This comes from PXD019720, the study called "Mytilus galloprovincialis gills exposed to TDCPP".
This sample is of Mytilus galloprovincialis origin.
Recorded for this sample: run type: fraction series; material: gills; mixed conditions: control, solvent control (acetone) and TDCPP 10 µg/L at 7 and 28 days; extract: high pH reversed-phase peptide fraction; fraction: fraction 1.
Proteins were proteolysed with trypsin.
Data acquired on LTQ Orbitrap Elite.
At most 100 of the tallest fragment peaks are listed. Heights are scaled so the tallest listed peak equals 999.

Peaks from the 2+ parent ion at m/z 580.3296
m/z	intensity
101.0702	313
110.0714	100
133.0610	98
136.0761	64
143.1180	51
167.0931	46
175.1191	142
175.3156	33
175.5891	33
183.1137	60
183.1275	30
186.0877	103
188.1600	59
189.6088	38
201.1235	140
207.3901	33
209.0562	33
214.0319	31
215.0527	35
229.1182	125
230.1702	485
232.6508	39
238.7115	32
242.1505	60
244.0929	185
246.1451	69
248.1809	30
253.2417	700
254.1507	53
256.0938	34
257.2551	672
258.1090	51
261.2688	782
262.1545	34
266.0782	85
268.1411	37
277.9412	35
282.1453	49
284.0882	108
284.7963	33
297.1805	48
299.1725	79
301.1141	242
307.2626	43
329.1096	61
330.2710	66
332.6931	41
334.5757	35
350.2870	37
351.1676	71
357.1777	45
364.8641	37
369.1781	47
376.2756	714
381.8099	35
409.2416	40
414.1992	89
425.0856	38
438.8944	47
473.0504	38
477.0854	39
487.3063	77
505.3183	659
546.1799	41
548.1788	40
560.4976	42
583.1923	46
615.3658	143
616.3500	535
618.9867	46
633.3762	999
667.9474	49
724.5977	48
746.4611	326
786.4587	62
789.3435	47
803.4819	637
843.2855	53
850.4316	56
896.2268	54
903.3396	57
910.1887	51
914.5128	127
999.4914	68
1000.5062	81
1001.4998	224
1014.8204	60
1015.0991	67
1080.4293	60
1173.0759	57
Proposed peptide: LDQGLQEK[TMT6plex] (99%)
Chemical formula: C47[13C]4H87N12[15N]O17
Precursor error: -0.1 ppm
Matched intensity: 49%
Backbone bonds with an ion: 6 of 7
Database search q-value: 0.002
Observed mass: 1158.645 Da
Order not fixed by the main ion series: L1-D2
Assignments:
Q immonium 101.0702
a2 201.1235
b2 229.1182
cleaved tag 230.1702
internal QGL 299.1725
internal DQG 301.1141
b3 357.1777
y1 376.2756
b4 414.1992
y2-H2O 487.3063
y2 505.3183
y3-H2O 615.3658
y3-NH3 616.3500
y3 633.3762
y4 746.4611
y5-NH3 786.4587
y5 803.4819
y6-NH3 914.5128